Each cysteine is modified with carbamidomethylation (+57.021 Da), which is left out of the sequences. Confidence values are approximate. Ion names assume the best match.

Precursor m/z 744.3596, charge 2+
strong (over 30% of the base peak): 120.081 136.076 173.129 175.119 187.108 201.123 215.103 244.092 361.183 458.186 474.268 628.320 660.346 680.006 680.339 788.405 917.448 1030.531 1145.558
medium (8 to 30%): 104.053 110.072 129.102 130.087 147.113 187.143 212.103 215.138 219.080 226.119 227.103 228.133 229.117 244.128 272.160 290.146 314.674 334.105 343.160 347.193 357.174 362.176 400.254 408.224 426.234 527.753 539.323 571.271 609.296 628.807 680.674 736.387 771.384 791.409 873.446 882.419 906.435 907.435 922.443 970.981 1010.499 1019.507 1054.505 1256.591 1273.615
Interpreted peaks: 187.108: a_2; 917.448: y_7; 361.183: y_3; 1145.558: y_9; 201.123: int(DL-CO); 175.119: y_1; 788.405: y_6; 244.092: int(QD); 660.346: y_5; 215.103: b_2; 458.186: b_4; 474.268: y_4; 1030.531: y_8; 343.160: b_3; 290.146: y_2; 1273.615: y_10; 771.384: y_6-NH3; 229.117: int(DL); 1256.591: y_10-NH3; 571.271: b_5; 228.133: int(VQ); 357.174: int(QDL)
Likeliest peptide: DVQDLEQWIADR [99%]
Molecular formula: C64H98N18O23; Calculated mass: 1486.7052 Da; Error: -0.4 ppm; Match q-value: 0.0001; From protein: Spectrin beta chain (PSYICH_LOCUS1264, A0A9P0CIG6); Taxon: Psylliodes chrysocephalus; Precursor neutral mass: 1486.705 Da; Order not fixed by the main ion series: D1-V2

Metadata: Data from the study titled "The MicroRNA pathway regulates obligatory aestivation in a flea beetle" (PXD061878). Sample: Psylliodes chrysocephalus. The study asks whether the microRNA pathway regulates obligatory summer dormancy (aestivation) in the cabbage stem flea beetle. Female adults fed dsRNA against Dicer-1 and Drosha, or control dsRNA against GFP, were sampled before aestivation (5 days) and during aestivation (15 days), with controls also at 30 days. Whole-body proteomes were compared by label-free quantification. Recorded for this sample: material: whole body, adult females (pool of 4). The protease here was trypsin. Spectra from Q Exactive, fragmentation method HCD.